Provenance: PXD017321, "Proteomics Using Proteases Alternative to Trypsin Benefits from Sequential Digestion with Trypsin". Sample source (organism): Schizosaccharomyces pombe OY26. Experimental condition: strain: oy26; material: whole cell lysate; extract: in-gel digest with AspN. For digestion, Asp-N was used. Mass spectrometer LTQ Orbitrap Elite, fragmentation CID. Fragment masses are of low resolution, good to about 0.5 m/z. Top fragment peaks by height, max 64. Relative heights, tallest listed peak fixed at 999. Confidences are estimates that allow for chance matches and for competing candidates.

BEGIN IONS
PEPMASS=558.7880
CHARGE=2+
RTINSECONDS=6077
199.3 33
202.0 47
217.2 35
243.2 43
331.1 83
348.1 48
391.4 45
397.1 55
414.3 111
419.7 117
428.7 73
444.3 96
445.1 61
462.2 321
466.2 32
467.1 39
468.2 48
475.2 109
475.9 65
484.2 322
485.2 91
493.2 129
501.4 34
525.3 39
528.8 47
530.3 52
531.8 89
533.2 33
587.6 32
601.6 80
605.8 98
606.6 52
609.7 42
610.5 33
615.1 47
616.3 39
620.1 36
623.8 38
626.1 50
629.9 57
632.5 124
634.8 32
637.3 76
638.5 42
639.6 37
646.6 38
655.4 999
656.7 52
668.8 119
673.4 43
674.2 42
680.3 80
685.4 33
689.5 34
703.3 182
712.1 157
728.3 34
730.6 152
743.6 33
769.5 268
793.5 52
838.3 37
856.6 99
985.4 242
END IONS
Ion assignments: y4 = 462.2; y6 +GL = 632.5; y7 +A = 703.3; b3 +QWV = 414.3; b6 +AGL = 655.4; b7 +N = 769.5; b8 +S = 856.6; b9 +E = 985.4; y2-H2O = 243.2; y4-H2O = 444.3; y7-H2O = 685.4; b3-NH3 = 397.1; b4-H2O = 467.1; b4-NH3 = 468.2; b5-NH3 = 525.3; b6-H2O = 637.3
Likeliest peptide: QWVAGLNSEL
Reliability: very strong, 99%
Modifications: none | Formula: C50H77N13O16 | Matched intensity: 47% | Observed mass: 1115.561 Da | Specificity: one end was not made by the enzyme | Order not fixed by the main ion series: Q1-V3, G5-L6